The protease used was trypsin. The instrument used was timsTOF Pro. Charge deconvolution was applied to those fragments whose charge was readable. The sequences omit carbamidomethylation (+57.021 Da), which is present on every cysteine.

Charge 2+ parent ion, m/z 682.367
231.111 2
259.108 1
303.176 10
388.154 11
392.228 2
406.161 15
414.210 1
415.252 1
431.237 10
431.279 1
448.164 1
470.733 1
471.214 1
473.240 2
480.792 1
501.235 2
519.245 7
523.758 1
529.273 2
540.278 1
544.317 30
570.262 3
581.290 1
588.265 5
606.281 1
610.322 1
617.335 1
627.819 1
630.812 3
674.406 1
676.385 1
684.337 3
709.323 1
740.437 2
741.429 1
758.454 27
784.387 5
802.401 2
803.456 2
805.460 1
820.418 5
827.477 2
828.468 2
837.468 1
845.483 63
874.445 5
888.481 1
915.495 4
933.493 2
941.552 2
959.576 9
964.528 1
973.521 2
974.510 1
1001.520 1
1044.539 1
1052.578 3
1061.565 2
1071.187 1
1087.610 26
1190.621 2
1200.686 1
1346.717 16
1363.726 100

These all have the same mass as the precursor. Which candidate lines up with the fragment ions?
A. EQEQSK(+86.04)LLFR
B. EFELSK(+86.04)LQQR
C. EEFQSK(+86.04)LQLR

Pick B, EFELSK(+86.04)LQQR. Matching b and y ions: 0 for A, 12 for B and 1 for C.

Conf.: 90%
Peaks accounted for: 259.108 b2-H2O | 303.176 y2 | 388.154 b3-H2O | 406.161 b3 | 414.210 y3-NH3 | 415.252 int(LSK(+86.04)) | 431.237 y3 | 501.235 b4-H2O | 519.245 b4 | 544.317 y4 | 588.265 b5-H2O | 606.281 b5 | 741.429 y5-NH3 | 758.454 y5 | 802.401 b6-H2O | 820.418 b6 | 827.477 y6-H2O | 828.468 y6-NH3 | 845.483 y6 | 915.495 b7-H2O | 933.493 b7 | 941.552 y7-NH3 | 1044.539 b8-NH3 | 1061.565 b8 | 1087.610 y8 | 1363.726 prec